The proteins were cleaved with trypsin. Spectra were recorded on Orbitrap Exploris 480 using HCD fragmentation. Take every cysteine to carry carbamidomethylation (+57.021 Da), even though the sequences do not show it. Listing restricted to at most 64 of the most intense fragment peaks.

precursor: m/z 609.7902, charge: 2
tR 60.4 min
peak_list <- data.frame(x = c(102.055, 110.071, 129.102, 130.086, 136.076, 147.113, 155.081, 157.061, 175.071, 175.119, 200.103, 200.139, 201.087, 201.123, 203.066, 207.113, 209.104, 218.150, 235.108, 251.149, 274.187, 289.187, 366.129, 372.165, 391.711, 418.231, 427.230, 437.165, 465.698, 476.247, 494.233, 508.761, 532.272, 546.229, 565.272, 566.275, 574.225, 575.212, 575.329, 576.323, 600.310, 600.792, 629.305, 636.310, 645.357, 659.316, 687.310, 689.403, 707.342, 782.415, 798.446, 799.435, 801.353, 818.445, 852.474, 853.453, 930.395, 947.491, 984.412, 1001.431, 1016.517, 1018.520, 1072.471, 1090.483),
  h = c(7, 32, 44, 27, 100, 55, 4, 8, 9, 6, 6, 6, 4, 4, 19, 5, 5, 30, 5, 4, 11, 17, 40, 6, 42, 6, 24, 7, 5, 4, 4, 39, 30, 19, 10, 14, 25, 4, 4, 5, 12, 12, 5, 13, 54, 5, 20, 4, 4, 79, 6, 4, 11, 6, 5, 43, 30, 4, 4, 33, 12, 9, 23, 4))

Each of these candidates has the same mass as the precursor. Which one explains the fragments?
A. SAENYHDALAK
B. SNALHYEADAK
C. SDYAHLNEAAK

Which one? C, SDYAHLNEAAK. Matching b and y ions: 5 for A, 5 for B and 23 for C.

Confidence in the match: high
Peak assignments: 102.055 immonium E, 110.071 immonium H, 129.102 y(1)-H2O, 130.086 y(1)-NH3, 136.076 immonium Y, 147.113 y(1), 175.071 a(2), 200.139 y(2)-H2O, 201.087 internal-EA, 201.123 y(2)-NH3, 203.066 b(2), 207.113 internal-YA-CO, 209.104 internal-AH, 218.150 y(2), 235.108 internal-YA, 251.149 internal-HL, 289.187 y(3), 366.129 b(3), 372.165 internal-YAH, 391.711 y(7)++, 418.231 y(4), 427.230 y(8)++, 437.165 b(4), 465.698 b(8)++, 494.233 internal-HLNE, 508.761 y(9)++, 532.272 y(5), 546.229 a(5), 566.275 y(10)++, 574.225 b(5), 600.792 p-H2O++, 645.357 y(6), 659.316 a(6), 687.310 b(6), 782.415 y(7), 801.353 b(7), 853.453 y(8), 930.395 b(8), 984.412 b(9)-NH3, 1001.431 b(9), 1016.517 y(9), 1072.471 b(10)